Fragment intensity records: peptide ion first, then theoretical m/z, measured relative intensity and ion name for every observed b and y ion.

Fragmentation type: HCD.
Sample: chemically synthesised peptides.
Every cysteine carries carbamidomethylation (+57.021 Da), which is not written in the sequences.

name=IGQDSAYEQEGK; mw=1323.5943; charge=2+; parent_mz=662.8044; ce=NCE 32
mz | Int. [%] | ion
147.113 | 22 | y1
171.113 | 19 | b2
204.134 | 35 | y2
299.171 | 24 | b3
333.177 | 25 | y3
414.198 | 20 | b4
461.235 | 29 | y4
572.267 | 14 | b6
590.278 | 51 | y5
753.341 | 100 | y6
824.378 | 49 | y7
911.411 | 76 | y8
1026.438 | 90 | y9
1211.517 | 77 | y11
//

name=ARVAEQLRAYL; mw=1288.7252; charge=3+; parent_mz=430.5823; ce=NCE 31
mz | Int. [%] | ion
132.102 | 48 | y1
228.146 | 22 | b2
295.165 | 5 | y2
327.214 | 19 | b3
398.251 | 47 | b4
462.772 | 100 | b8^2+
498.291 | 45 | b9^2+
522.303 | 37 | y4
527.294 | 44 | b5
579.823 | 33 | b10^2+
635.388 | 47 | y5
655.352 | 23 | b6
763.446 | 14 | y6
768.436 | 5 | b7
//

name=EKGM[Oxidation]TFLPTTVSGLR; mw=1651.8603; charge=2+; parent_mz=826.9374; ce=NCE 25
mz | Int. [%] | ion
175.119 | 4 | y1
258.145 | 4 | b2
315.166 | 4 | b3
432.257 | 9 | y4
462.202 | 5 | b4
531.325 | 2 | y5
563.249 | 3 | b5
632.373 | 2 | y6
710.318 | 5 | b6
733.420 | 2 | y7
762.416 | 9 | y14^2+
823.402 | 20 | b7
830.473 | 100 | y8
943.557 | 26 | y9
1090.625 | 20 | y10
1191.673 | 18 | y11
1221.618 | 2 | b11
1338.709 | 3 | y12
1395.730 | 18 | y13
//

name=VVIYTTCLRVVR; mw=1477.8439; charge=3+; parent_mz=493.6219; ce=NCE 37
mz | Int. [%] | ion
175.119 | 65 | y1
199.144 | 36 | b2
274.187 | 4 | y2
401.739 | 3 | y6^2+
452.263 | 11 | y7^2+
502.787 | 37 | y8^2+
584.319 | 86 | y9^2+
640.861 | 100 | y10^2+
690.395 | 19 | y11^2+
802.472 | 9 | y6
1004.567 | 4 | y8
1106.603 | 6 | b9
//

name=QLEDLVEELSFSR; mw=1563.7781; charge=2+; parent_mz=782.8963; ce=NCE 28
mz | Int. [%] | ion
175.119 | 4 | y1
242.150 | 18 | b2
262.151 | 7 | y2
371.193 | 10 | b3
409.219 | 10 | y3
486.219 | 8 | b4
496.251 | 27 | y4
599.304 | 7 | b5
609.336 | 22 | y5
698.372 | 5 | b6
738.378 | 28 | y6
827.415 | 2 | b7
867.421 | 100 | y7
956.457 | 2 | b8
966.489 | 74 | y8
1069.541 | 1 | b9
1079.573 | 21 | y9
1194.600 | 30 | y10
1323.643 | 54 | y11
1436.727 | 4 | y12
//

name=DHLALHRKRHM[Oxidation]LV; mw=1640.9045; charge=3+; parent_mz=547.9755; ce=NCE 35
mz | Int. [%] | ion
118.086 | 4 | y1
253.093 | 99 | b2
366.177 | 19 | b3
437.214 | 4 | b4
478.285 | 4 | y7^2+
546.814 | 5 | y8^2+
603.356 | 9 | y9^2+
638.875 | 65 | y10^2+
695.417 | 100 | y11^2+
//

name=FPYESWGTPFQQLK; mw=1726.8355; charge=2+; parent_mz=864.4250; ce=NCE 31
mz | Int. [%] | ion
147.113 | 32 | y1
245.128 | 59 | b2
260.197 | 15 | y2
388.255 | 19 | y3
408.192 | 17 | b3
516.314 | 14 | y4
537.234 | 22 | b4
624.266 | 6 | b5
760.435 | 100 | y6
790.891 | 12 | y13^2+
861.483 | 19 | y7
918.504 | 73 | y8
968.415 | 9 | b8
1104.584 | 33 | y9
1191.616 | 48 | y10
1320.658 | 25 | y11
1483.722 | 23 | y12
//

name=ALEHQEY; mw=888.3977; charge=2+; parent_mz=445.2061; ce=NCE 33
mz | Int. [%] | ion
182.081 | 100 | y1
185.128 | 27 | b2
226.119 | 6 | b4^2+
311.124 | 2 | y2
353.146 | 1 | y5^2+
439.182 | 10 | y3
451.230 | 22 | b4
576.241 | 25 | y4
579.289 | 33 | b5
705.284 | 22 | y5
708.331 | 27 | b6
818.368 | 10 | y6
//

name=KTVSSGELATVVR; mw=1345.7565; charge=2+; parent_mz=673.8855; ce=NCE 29
mz | Int. [%] | ion
175.119 | 13 | y1
230.150 | 13 | b2
274.187 | 2 | y2
329.218 | 11 | b3
373.256 | 3 | y3
416.250 | 5 | b4
466.264 | 1 | y9^2+
474.303 | 7 | y4
503.282 | 5 | b5
545.341 | 14 | y5
658.425 | 17 | y6
689.346 | 4 | b7
787.467 | 7 | y7
802.430 | 4 | b8
844.489 | 35 | y8
873.468 | 3 | b9
931.521 | 43 | y9
974.515 | 3 | b10
1018.553 | 100 | y10
1073.584 | 2 | b11
1117.621 | 76 | y11
1172.652 | 2 | b12
1218.669 | 66 | y12
//